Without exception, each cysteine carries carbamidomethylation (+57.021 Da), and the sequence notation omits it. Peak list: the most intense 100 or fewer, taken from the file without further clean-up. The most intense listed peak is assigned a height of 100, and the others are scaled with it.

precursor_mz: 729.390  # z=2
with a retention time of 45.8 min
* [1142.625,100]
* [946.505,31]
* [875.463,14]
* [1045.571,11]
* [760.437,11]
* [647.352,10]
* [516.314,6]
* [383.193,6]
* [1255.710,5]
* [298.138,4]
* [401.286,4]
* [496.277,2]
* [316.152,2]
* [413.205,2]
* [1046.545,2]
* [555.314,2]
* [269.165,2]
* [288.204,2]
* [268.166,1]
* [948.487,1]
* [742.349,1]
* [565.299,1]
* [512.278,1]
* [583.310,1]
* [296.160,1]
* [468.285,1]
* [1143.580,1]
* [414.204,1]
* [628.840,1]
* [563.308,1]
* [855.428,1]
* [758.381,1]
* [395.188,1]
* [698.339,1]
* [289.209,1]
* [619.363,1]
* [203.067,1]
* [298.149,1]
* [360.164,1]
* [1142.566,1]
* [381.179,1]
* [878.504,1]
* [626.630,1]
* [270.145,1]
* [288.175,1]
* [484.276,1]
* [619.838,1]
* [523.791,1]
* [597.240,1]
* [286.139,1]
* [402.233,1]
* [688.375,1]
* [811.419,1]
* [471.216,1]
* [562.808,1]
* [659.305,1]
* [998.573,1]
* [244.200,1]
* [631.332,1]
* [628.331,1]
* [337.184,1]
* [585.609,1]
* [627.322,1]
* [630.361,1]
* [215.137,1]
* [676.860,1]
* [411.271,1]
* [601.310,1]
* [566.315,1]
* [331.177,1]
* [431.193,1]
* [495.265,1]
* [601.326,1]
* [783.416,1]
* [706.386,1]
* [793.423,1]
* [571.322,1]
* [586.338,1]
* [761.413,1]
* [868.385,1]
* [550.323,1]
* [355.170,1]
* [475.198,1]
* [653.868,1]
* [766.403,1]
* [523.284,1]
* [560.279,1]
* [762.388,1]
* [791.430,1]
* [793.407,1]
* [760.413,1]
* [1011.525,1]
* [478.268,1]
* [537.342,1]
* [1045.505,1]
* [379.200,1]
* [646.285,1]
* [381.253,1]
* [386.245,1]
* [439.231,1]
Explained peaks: 203.067 b2; 268.166 internal PVA; 286.139 internal VAD; 288.204 y2; 289.209 y2 isotope; 298.138 b3-H2O; 316.152 b3; 381.253 internal LPVA; 383.193 internal PVAD; 395.188 b4-H2O; 401.286 y3; 413.205 b4; 431.193 internal ADLM; 484.276 a5; 496.277 internal PVADL; 512.278 b5; 516.314 y4; 523.284 y9++; 555.314 a6; 562.808 y10-H2O++; 563.308 y10-NH3++; 565.299 b6-H2O; 583.310 b6; 619.363 y11-H2O++; 619.838 y11-NH3++; 627.322 internal PVADLM; 647.352 y5; 698.339 b7; 760.437 y6; 793.407 b8-H2O; 811.419 b8; 875.463 y7; 946.505 y8; 1045.571 y9; 1142.625 y10; 1255.710 y11
Plausible peptides:
- DSLPVADLMDILR, 99%
Modifications: none
Molecular formula: C63H108N16O21S
Explained intensity: 87%
Backbone bonds with an ion: 10 of 12
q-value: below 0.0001
Source protein: Probable potassium transport system protein Kup (kup, B8GXM1)
Location: 497-509
Measured neutral mass: 1456.765 Da
Order not fixed by the main ion series: D1-S2, L12-R13

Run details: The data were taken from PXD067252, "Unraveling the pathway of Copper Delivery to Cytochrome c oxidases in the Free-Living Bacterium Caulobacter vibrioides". Derived from Caulobacter vibrioides NA1000. The digestion used trypsin. The instrument was timsTOF Pro.